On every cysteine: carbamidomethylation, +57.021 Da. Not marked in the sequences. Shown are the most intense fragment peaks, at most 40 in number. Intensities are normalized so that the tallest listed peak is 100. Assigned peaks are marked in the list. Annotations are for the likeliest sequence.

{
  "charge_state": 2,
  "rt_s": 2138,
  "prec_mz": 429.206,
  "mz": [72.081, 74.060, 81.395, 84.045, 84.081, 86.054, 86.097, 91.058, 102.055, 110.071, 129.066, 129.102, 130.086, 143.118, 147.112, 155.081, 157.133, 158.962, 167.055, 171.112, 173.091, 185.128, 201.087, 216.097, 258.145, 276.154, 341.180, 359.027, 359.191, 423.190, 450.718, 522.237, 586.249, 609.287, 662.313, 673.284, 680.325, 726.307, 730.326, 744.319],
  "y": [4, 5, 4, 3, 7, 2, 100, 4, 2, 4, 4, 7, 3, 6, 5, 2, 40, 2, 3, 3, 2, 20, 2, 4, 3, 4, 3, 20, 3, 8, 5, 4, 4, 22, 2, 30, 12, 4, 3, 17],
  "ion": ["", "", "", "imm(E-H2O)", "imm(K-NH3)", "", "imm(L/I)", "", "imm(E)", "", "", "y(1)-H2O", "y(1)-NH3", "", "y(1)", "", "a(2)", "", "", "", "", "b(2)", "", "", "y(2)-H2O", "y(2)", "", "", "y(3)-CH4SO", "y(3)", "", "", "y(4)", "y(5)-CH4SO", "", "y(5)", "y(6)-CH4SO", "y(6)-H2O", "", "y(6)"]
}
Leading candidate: LASYM(+15.99)EK (almost certain)
Modifications: oxidation on M5
Molecular formula: C37H60N8O13S
Calculated mass: 856.4001 Da
Bond coverage: 6 of 6
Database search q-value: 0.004
Stretches of unproven order: none

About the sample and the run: Sample details: strain: C57BL/6J; material: feces; treatment: 20% casein protein diet. Digest: trypsin. The fragmentation method was HCD, and the measurements were made on Q Exactive HF.